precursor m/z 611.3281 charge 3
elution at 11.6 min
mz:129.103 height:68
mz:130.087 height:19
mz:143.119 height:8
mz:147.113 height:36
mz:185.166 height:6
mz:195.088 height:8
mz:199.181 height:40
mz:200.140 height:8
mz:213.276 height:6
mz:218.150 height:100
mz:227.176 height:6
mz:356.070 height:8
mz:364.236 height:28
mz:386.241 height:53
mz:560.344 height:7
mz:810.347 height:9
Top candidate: ILHGELNSGDHVKVDAK - 90%
Formula: C79H130N24O26; Monoisotopic mass: 1830.9588 Da; Error: +2.0 ppm; Backbone bonds with an ion: 5 of 16; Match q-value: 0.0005; Stretches of unproven order: G4-V12, K13-D15
Marked peaks:
| m/z | ion |
|---|---|
| 147.113 | y1 |
| 218.150 | y2 |
| 560.344 | y5 |
| 227.176 | b2 |
| 364.236 | b3 |
| 129.103 | y1-H2O |
| 130.087 | y1-NH3 |
| 200.140 | y2-H2O |
| 199.181 | a2 |
| 195.088 | internal-HG |

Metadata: The sample material stems from Microbacterium sp. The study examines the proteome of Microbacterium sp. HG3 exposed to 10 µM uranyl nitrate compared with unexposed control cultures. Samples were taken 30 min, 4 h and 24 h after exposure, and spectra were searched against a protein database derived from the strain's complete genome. Experimental condition: strain: HG3. The proteins underwent trypsin digestion. The mass spectrometer used for acquisition was Q Exactive HF.